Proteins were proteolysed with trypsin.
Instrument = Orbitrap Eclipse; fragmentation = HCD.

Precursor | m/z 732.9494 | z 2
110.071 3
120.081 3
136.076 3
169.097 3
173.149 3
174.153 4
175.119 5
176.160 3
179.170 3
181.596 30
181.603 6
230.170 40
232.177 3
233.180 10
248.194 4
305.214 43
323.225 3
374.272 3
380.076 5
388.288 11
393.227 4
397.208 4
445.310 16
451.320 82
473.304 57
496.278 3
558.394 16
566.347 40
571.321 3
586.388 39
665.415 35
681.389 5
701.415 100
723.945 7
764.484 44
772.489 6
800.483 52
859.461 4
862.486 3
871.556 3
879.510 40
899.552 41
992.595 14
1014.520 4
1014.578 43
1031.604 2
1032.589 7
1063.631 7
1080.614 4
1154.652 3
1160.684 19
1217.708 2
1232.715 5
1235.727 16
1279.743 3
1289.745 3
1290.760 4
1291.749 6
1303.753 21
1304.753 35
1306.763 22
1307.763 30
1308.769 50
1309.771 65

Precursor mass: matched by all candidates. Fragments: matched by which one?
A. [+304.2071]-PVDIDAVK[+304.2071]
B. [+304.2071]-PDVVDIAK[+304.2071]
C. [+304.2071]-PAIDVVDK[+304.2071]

Candidate C, [+304.2071]-PAIDVVDK[+304.2071]. Series b and y, matched ions: 3 for A, 3 for B and 13 for C.

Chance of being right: 0.99
Marked peaks: y1 +K[+304.2071] at 451.320, y2 +D at 566.347, y3 +V at 665.415, y4 +V at 764.484, y5 +D at 879.510, y6 +I at 992.595, y7 +A at 1063.631, b2 +[+304.2071]-PA at 473.304, b3 +I at 586.388, b4 +D at 701.415, b5 +V at 800.483, b6 +V at 899.552, b7 +D at 1014.578, y5-NH3 at 862.486, a1 at 374.272, a2 at 445.310, a3 at 558.394, a5 at 772.489, a6 at 871.556, prec-H2O²⁺ at 723.945, whole tag at 305.214